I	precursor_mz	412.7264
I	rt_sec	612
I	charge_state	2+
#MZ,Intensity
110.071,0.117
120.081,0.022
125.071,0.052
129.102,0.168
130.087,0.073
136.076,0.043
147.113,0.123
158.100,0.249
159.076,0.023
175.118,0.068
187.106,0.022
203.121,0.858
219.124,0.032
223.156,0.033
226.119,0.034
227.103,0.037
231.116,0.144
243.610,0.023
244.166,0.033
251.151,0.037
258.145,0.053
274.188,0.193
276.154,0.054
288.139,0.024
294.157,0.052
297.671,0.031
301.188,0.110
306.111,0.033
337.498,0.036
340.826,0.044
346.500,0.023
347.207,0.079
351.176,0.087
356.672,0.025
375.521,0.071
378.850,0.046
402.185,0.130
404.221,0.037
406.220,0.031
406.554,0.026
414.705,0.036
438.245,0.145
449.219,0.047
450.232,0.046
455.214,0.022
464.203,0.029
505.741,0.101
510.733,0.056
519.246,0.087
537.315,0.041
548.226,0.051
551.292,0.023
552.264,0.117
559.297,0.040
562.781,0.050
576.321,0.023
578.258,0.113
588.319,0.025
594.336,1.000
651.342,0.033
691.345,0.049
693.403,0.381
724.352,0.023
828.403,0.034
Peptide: MVGVHGPK
Posterior probability: 99%
Mods: none; Molecular formula: C36H61N11O9S; Monoisotopic mass: 823.4374 Da; Error: +1.0 ppm; Matched intensity: 58%; Bonds covered: 7 of 7; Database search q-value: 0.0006; Source protein: Filamin-C (Flnc, Q8VHX6); Residues: 2670-2677; Precursor neutral mass: 823.438 Da; Order taken from the database: none
Fragment annotation: 110.071 (Imm-H); 129.102 (y1-H2O); 130.087 (y1-NH3); 147.113 (y1); 203.121 (a2); 231.116 (b2); 244.166 (y2); 288.139 (b3); 294.157 (GVH internal); 297.671 (y6++); 301.188 (y3); 347.207 (y7++); 351.176 (GVHG internal); 438.245 (y4); 537.315 (y5); 594.336 (y6); 693.403 (y7)

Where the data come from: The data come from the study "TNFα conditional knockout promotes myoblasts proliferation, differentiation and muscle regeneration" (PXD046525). Biological source: Mus musculus. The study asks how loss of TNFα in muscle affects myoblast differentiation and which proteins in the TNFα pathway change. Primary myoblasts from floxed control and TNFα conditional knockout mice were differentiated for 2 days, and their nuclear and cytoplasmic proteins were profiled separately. Sample details: material: primary myoblasts; genotype: floxed control (Tnf flox); time: 2 days differentiation; extract: cytoplasmic protein fraction. Cleaved with trypsin. Spectra were recorded on Orbitrap Exploris 480 using HCD fragmentation.